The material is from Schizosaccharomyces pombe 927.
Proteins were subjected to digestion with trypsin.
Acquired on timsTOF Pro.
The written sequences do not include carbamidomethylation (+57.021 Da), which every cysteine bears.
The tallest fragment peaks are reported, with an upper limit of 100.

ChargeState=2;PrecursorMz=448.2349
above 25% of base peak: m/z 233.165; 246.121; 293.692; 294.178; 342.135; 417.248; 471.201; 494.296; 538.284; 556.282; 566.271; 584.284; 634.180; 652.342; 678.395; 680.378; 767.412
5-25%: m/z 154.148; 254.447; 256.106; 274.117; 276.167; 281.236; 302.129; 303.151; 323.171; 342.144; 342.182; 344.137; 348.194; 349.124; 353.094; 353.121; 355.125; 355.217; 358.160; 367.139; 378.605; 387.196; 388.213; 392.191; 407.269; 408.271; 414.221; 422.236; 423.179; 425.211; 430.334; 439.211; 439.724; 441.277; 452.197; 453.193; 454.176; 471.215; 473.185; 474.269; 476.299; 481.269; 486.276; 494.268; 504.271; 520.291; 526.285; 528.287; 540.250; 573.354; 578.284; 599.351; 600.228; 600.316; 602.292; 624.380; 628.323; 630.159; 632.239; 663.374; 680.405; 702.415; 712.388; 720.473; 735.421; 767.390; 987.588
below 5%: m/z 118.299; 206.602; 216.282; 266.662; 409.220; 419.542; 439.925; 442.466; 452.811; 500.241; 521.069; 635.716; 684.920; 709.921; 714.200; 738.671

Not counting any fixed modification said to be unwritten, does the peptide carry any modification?
No modification to report.

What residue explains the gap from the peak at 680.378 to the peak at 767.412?
The gap equals 87.034 and corresponds to serine (S), which has a residue mass of 87.032.

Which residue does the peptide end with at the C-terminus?
K, that is, lysine.

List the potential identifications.
1. QSWSLFK: secure, 99%

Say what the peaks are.
m/z 294.178: y2+
m/z 348.194: SLF internal
m/z 407.269: y3+
m/z 439.724: prec-NH3++
m/z 471.201: b4-H2O+
m/z 494.296: y4+
m/z 584.284: b5-H2O+
m/z 602.292: b5+
m/z 680.378: y5+
m/z 767.412: y6+

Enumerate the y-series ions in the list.
y2, y3, y4, y5 and y6.

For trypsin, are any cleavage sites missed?
The peptide contains none.

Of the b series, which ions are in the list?
b5.

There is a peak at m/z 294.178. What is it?
The identity of the m/z 294.178 peak is y2+: the last 2 residues (FK), charge 1+.